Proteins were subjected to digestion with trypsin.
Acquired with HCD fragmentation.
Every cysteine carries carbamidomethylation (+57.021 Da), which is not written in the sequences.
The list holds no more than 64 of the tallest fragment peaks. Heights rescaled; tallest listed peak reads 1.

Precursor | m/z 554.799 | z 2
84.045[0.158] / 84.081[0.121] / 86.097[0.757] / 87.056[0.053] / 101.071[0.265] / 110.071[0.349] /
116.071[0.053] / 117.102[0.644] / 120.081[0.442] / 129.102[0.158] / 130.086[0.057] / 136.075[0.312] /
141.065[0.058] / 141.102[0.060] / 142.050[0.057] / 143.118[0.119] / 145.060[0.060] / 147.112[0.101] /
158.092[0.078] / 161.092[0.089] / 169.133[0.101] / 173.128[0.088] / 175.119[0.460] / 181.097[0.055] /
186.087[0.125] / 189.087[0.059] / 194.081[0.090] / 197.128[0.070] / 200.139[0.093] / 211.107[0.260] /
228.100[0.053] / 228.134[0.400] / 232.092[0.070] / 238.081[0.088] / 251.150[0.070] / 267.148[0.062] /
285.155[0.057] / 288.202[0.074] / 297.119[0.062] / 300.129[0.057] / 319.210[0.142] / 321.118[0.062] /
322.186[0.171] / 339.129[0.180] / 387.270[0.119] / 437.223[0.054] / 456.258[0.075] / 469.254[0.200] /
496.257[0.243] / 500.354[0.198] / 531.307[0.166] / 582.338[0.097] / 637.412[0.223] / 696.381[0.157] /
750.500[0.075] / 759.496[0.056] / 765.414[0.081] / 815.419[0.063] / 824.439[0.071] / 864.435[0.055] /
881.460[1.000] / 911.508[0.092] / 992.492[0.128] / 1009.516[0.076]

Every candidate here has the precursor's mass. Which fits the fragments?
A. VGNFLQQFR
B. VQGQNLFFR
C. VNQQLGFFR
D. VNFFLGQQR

(B)

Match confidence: very strong
Assigned peaks: y1 +R at 175.119, y2 +F at 322.186, y3 +F at 469.254, y4 +L at 582.338, y5 +N at 696.381, y6 +Q at 824.439, y7 +G at 881.460, y8 +Q at 1009.516, b2 +VQ at 228.134, b3 +G at 285.155, y1-NH3 at 158.092, y7-NH3 at 864.435, y8-NH3 at 992.492, b2-NH3 at 211.107, b3-H2O at 267.148, a2 at 200.139, int. QG at 186.087, int. GQN at 300.129, immonium Q-NH3 at 84.045, immonium L/I at 86.097, immonium N at 87.056, immonium Q at 101.071, immonium F at 120.081